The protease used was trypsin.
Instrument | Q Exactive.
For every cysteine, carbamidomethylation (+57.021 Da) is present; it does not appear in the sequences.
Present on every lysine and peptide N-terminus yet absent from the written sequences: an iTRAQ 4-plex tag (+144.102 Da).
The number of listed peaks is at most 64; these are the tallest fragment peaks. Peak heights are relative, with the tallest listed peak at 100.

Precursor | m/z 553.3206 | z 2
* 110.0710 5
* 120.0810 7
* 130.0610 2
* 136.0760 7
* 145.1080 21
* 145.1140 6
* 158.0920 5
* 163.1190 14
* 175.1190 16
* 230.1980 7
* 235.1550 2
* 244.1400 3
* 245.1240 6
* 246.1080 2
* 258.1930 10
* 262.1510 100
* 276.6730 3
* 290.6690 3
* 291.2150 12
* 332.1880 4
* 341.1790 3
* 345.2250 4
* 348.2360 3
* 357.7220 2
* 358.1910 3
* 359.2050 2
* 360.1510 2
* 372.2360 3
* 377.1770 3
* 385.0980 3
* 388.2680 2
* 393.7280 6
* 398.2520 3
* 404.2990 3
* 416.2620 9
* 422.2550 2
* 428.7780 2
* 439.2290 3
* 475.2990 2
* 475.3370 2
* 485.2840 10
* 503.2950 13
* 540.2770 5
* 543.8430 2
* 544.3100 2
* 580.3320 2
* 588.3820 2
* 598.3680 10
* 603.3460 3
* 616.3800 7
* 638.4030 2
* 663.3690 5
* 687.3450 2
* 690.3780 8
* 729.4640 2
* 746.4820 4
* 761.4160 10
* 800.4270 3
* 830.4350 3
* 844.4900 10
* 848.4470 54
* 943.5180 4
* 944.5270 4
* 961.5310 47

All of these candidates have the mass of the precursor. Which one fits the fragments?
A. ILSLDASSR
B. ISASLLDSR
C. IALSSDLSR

B, peptide ISASLLDSR.

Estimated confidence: 99%
What each peak is:
  175.1190 y1
  262.1510 y2
  377.1770 y3
  603.3460 y5
  690.3780 y6
  761.4160 y7
  848.4470 y8
  258.1930 b1
  345.2250 b2
  416.2620 b3
  503.2950 b4
  616.3800 b5
  729.4640 b6
  844.4900 b7
  158.0920 y1-NH3
  244.1400 y2-H2O
  245.1240 y2-NH3
  360.1510 y3-NH3
  830.4350 y8-H2O
  398.2520 b3-H2O
  485.2840 b4-H2O
  598.3680 b5-H2O
  230.1980 a1
  388.2680 a3
  475.2990 a4
  588.3820 a5
  544.3100 prec-H2O^2+
  246.1080 int. SAS
  145.1080 tag ion